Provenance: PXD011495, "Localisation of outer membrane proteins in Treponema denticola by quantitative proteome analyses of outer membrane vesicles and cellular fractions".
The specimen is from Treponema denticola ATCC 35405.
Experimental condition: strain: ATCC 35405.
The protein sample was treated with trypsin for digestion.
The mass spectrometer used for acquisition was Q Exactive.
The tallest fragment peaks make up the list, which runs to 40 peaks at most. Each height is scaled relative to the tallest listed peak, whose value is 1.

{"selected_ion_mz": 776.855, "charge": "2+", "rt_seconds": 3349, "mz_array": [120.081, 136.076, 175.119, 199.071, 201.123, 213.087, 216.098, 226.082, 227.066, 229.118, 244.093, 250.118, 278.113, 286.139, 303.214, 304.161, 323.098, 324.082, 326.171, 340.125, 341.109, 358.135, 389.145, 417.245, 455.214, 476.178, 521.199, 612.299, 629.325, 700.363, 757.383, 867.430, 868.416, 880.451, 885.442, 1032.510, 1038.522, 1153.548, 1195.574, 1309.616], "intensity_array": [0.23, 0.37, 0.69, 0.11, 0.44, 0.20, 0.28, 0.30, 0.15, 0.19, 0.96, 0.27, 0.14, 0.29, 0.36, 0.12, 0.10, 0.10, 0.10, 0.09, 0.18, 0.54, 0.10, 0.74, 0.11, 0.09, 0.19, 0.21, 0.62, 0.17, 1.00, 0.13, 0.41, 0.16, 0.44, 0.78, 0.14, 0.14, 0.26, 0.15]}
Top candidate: NENYFQGAPDIER
Chance of being right: 0.99
PTMs: none | Molecular formula: C67H97N19O24 | Calculated mass: 1551.6954 Da | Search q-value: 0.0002 | Observed mass: 1551.695 Da | Stretches of unproven order: N1-E2, P9-D10
Fragment matches:
120.081 → imm(F)
136.076 → imm(Y)
175.119 → y1
213.087 → internal-PD
216.098 → a2
226.082 → b2-H2O
227.066 → b2-NH3
244.093 → b2
250.118 → internal-NY-CO
278.113 → internal-NY
304.161 → y2
326.171 → internal-PDI
340.125 → b3-H2O
341.109 → b3-NH3
358.135 → b3
417.245 → y3
455.214 → internal-PDIE
521.199 → b4
612.299 → y5-NH3
629.325 → y5
700.363 → y6
757.383 → y7
867.430 → y8-H2O
868.416 → y8-NH3
885.442 → y8
1032.510 → y9
1195.574 → y10
1309.616 → y11
Further peaks fit a co-eluting peptide: DIGLDSAGIEYDKR [z=2] - b2 229.118, b3 286.139, y2 303.214, y7 880.451, y9 1038.522, y10 1153.548